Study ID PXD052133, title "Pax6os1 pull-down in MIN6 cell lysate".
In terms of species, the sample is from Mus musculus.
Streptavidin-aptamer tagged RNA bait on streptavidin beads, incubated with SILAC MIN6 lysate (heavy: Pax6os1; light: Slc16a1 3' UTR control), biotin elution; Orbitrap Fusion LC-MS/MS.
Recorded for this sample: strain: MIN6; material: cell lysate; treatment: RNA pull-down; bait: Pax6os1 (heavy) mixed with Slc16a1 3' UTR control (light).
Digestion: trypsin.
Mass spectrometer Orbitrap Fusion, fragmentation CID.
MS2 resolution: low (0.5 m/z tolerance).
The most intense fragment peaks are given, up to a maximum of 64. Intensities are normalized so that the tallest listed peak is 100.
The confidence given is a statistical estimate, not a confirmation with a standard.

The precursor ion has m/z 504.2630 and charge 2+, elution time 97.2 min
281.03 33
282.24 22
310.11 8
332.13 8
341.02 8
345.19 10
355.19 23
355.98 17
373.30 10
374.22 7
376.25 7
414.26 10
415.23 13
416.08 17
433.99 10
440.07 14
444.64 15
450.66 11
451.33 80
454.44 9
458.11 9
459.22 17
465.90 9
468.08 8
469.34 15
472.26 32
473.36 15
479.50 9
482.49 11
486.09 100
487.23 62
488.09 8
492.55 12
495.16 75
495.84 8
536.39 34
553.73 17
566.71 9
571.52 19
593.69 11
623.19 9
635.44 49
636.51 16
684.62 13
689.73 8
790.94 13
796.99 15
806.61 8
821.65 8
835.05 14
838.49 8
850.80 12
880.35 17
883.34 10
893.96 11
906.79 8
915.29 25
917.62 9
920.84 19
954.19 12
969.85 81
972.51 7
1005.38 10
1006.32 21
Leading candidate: DASVVGFFR[Label:13C(6)15N(4)] [0.99]
Formula: C40[13C]6H68N8[15N]4O13; Monoisotopic mass: 1006.5111 Da; Mass error: +0.3 ppm; Matched intensity: 22%; Cleavages seen: 5 of 8; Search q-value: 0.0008; Protein match: Protein disulfide-isomerase A3 (Pdia3, P27773); Location: 153-161; Organism: Mus musculus; Neutral mass: 1006.511 Da; Order not shown by the fragments: D1-A2, S3-V4, F8-R9
Peak annotations:
281.03 33 ?
282.24 22 ?
310.11 8 ?
332.13 8 y2+
341.02 8 ?
345.19 10 ?
355.19 23 b4-H2O+
355.98 17 ?
373.30 10 b4+
374.22 7 ?
376.25 7 ?
414.26 10 ?
415.23 13 ?
416.08 17 ?
433.99 10 ?
440.07 14 ?
444.64 15 ?
450.66 11 ?
451.33 80 ?
454.44 9 ?
458.11 9 ?
459.22 17 ?
465.90 9 ?
468.08 8 ?
469.34 15 ?
472.26 32 b5+
473.36 15 ?
479.50 9 y3+
482.49 11 ?
486.09 100 ?
487.23 62 ?
488.09 8 ?
492.55 12 ?
495.16 75 precursor-H2O++
495.84 8 ?
536.39 34 y4+
553.73 17 ?
566.71 9 ?
571.52 19 ?
593.69 11 ?
623.19 9 ?
635.44 49 y5+
636.51 16 y5+ M+1
684.62 13 ?
689.73 8 ?
790.94 13 ?
796.99 15 ?
806.61 8 ?
821.65 8 y7+
835.05 14 ?
838.49 8 ?
850.80 12 ?
880.35 17 ?
883.34 10 ?
893.96 11 ?
906.79 8 ?
915.29 25 ?
917.62 9 ?
920.84 19 ?
954.19 12 ?
969.85 81 ?
972.51 7 ?
1005.38 10 ?
1006.32 21 ?